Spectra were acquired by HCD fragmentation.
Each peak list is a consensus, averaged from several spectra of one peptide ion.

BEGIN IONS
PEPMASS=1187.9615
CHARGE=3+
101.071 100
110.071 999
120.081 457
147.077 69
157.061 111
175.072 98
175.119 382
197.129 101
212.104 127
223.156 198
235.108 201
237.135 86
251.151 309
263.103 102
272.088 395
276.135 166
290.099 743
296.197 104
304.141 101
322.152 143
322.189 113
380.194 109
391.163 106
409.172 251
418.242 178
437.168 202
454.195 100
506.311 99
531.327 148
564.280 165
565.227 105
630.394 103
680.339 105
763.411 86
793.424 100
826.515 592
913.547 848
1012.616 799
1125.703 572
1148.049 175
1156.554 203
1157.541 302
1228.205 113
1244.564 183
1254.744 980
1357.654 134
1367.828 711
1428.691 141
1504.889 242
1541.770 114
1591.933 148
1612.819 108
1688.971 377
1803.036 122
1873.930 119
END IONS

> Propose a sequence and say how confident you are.
SSDFQTDGGLVHLALAFNPSHLEIVSPVVIGSVR (prob. 0.99)

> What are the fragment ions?
175.119 [y1], 418.242 [y4], 531.327 [y5], 630.394 [y6], 826.515 [y8], 913.547 [y9], 1012.616 [y10], 1125.703 [y11], 1254.744 [y12], 1367.828 [y13], 1504.889 [y14], 1591.933 [y15], 1688.971 [y16], 1803.036 [y17], 1228.205 [y23(2+)], 175.072 [b2], 290.099 [b3], 437.168 [b4], 565.227 [b5], 1244.564 [b12], 1357.654 [b13], 1428.691 [b14], 1541.770 [b15], 1612.819 [b16], 1873.930 [b18], 157.061 [b2-H2O], 272.088 [b3-H2O], 147.077 [a2], 409.172 [a4], 197.129 [int(PV)], 212.104 [int(NP)], 223.156 [int(HL-CO)], 235.108 [int(DF-CO)], 237.135 [int(VH)], 251.151 [int(HL)], 263.103 [int(DF)], 276.135 [int(FQ)], 296.197 [int(PVV)], 304.141 [int(PSH-H2O)], 322.152 [int(PSH)], 322.189 [int(HLA)], 380.194 [int(HLE)], 391.163 [int(DFQ)], 564.280 [int(PSHLE)], 101.071 [imm Q], 110.071 [imm H], 120.081 [imm F]